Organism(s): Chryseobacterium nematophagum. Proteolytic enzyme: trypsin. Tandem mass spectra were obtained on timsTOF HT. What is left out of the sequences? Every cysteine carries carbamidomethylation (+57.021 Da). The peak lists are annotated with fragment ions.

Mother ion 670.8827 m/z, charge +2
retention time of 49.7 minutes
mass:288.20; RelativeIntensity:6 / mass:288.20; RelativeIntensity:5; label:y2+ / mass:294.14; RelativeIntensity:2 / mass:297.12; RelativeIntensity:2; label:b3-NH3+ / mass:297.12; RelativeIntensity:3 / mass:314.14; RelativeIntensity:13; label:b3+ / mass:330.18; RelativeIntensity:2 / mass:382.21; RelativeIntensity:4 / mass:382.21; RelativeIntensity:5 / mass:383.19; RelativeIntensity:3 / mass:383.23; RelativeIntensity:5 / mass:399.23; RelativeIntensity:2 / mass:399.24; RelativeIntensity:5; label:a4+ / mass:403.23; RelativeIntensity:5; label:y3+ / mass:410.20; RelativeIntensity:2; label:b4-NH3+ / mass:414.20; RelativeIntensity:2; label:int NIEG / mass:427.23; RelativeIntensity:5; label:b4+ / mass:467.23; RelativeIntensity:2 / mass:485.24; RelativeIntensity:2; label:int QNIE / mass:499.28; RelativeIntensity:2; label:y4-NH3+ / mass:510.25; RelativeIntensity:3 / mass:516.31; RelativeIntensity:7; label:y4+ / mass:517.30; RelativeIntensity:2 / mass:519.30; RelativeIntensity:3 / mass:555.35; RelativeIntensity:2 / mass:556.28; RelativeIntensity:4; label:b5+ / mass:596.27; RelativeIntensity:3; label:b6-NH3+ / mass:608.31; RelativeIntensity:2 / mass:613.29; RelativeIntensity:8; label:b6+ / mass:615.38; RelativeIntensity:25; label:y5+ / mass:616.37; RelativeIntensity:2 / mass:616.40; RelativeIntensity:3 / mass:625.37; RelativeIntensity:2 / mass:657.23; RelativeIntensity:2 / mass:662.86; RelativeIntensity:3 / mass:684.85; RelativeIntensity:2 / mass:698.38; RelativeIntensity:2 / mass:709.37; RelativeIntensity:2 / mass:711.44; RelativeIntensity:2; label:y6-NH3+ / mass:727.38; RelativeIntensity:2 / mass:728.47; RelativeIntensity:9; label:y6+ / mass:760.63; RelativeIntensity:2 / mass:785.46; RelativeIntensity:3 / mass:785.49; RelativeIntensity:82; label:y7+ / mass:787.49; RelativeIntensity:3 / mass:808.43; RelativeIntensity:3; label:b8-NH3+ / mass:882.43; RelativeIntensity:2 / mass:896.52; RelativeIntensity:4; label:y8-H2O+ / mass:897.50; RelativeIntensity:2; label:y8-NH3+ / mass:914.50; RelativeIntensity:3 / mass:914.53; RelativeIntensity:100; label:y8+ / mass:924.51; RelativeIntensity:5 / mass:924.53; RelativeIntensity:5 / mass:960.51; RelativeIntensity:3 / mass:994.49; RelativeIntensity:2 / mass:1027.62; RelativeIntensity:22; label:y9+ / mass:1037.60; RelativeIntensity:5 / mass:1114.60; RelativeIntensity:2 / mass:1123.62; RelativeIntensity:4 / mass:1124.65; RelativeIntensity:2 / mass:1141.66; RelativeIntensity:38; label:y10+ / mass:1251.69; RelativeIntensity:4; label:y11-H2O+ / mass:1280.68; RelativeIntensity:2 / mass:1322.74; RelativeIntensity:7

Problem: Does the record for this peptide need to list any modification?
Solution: No modifications to list.

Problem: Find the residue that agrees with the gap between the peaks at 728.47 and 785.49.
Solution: The separation is 57.02, consistent with glycine (G) at residue mass 57.02.

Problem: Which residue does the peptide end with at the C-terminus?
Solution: That is arginine (R).

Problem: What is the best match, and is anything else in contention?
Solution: AQNIEGIVLDLR
Estimated confidence: firm, 99%

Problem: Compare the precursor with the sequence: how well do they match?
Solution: Taking 670.8803 as the calculated m/z, the error equals +3.6 ppm.

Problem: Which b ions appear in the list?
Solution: b3, b4, b5 and b6.

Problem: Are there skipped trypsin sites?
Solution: Missed sites: 0.

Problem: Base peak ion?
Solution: At m/z 914.53: y8+, corresponding to the last 8 residues (EGIVLDLR), charge 1+.